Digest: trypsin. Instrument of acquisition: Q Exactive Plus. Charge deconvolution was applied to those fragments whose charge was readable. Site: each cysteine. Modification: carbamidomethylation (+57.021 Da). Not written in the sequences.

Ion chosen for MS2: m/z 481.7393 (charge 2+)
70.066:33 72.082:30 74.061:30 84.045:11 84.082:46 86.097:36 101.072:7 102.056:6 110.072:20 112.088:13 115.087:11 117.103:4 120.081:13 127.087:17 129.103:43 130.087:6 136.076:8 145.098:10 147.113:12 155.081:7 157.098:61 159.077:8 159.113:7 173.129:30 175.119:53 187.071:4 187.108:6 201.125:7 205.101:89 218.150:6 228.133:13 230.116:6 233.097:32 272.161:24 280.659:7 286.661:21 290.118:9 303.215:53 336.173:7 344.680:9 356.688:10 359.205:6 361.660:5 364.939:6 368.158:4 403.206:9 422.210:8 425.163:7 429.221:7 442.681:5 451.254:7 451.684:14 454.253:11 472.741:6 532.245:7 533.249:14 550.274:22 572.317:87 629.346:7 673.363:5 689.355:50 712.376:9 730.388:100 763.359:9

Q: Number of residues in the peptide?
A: Peptide length = 9 residues.

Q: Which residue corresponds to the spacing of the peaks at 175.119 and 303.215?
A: The residue mass of lysine (K) is 128.095, which matches the gap of 128.096.

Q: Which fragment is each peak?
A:
730.388	y7
205.101	a2
572.317	y5
303.215	y2
175.119	y1
84.082	imm(K-NH3)
70.066	imm(P)
233.097	b2
74.061	a1
286.661	y5^2+
127.087	PG-CO internal
112.088	imm(R-NH3)
356.688	y7-H2O^2+
290.118	b3
712.376	y7-H2O
159.077	GT internal
422.210	y8-H2O^2+
155.081	PG internal
472.741	precursor-H2O^2+
673.363	y6

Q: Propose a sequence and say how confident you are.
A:
- TMGTPGDKR - high, 99%

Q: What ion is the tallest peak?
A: m/z 730.388 is due to y7, that is, the last 7 residues (GTPGDKR), charge 1+.

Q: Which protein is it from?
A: GTPase Obg (obg, A0ABD0BQU8), residues 142 to 150 (other genes whose proteins hold it: 2).

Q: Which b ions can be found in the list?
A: b2 and b3.

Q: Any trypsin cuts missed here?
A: 1, located after K8.